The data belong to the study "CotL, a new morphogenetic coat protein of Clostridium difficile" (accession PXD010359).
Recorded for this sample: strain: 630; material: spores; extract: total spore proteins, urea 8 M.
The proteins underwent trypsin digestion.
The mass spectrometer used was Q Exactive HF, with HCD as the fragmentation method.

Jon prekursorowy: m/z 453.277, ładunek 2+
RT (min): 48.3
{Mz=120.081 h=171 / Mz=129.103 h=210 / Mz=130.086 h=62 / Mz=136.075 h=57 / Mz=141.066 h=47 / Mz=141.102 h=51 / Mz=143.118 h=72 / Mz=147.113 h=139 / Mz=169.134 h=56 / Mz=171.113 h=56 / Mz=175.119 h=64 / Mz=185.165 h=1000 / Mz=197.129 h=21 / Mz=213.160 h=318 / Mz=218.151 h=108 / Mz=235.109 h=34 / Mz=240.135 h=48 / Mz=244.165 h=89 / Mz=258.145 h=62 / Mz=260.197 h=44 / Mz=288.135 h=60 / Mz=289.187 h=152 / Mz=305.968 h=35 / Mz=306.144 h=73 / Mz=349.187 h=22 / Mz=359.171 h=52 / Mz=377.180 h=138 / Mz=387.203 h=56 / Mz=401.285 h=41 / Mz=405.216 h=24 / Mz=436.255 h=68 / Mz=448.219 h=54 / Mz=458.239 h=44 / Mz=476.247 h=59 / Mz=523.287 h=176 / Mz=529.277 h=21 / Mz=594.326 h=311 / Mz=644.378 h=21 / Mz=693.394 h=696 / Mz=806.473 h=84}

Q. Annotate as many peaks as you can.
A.
ion	m/z
y1 +K	147.113
y2 +A	218.151
y3 +A	289.187
y4 +F	436.255
y5 +S	523.287
y6 +A	594.326
y7 +V	693.394
y8 +I	806.473
b2 +VI	213.160
y1-H2O	129.103
y1-NH3	130.086
a2	185.165
internal VA-CO	143.118
internal VA	171.113
internal SF	235.109
internal VAS-H2O	240.135
internal VAS	258.145
internal ASF-H2O	288.135
internal ASF	306.144
internal ASFA	377.180
internal VASF	405.216
imm F	120.081

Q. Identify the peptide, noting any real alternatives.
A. VIVASFAAK
Conf.: 0.99

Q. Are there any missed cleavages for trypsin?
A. None.

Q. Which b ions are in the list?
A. b2.

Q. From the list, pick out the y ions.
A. y1, y2, y3, y4, y5, y6, y7 and y8.

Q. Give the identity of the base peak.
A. m/z: 185.165 | Ion: a2 | Description: the first 2 residues (VI), charge 1+, minus CO